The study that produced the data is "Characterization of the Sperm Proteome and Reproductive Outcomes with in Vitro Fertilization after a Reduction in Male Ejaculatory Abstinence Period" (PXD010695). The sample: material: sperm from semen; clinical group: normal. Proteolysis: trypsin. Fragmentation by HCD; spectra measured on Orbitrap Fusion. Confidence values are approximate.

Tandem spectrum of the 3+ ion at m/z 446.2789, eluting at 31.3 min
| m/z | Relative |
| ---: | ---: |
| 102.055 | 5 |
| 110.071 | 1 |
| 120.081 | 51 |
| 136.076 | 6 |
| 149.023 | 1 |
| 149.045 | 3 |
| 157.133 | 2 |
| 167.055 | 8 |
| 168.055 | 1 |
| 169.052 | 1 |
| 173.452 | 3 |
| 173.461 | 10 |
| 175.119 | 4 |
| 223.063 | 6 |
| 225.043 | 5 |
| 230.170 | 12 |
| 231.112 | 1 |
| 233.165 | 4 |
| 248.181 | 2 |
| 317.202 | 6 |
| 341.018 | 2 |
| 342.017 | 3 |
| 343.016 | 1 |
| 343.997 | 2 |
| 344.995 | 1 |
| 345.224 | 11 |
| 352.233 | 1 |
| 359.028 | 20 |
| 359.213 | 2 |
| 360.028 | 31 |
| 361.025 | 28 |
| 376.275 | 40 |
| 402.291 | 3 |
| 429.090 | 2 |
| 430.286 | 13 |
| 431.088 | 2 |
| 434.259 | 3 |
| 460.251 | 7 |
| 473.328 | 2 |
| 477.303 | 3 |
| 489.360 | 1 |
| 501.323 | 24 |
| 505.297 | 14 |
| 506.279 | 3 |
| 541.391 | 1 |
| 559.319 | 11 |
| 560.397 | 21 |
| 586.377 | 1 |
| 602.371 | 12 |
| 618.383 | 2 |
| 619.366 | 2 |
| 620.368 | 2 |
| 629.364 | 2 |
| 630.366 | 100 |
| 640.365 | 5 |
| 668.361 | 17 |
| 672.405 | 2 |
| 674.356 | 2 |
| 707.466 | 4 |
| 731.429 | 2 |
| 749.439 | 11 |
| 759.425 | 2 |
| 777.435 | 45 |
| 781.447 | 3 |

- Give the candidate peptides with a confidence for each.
  * (+229.16)-SIAEFLAK(+229.16) [very strong]

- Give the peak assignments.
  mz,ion
630.366,b4+
120.081,immonium F
777.435,b5+
376.275,y1+
501.323,b3+
560.397,y3+
430.286,b2+
230.170,intact tag
602.371,a4+
749.439,a5+
317.202,b1+
102.055,immonium E
707.466,y4+
402.291,a2+
473.328,a3+
759.425,b5-H2O+

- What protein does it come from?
  Armadillo-like helical domain containing protein 1 (ARMH1, Q6PIY5), residues 151 to 158.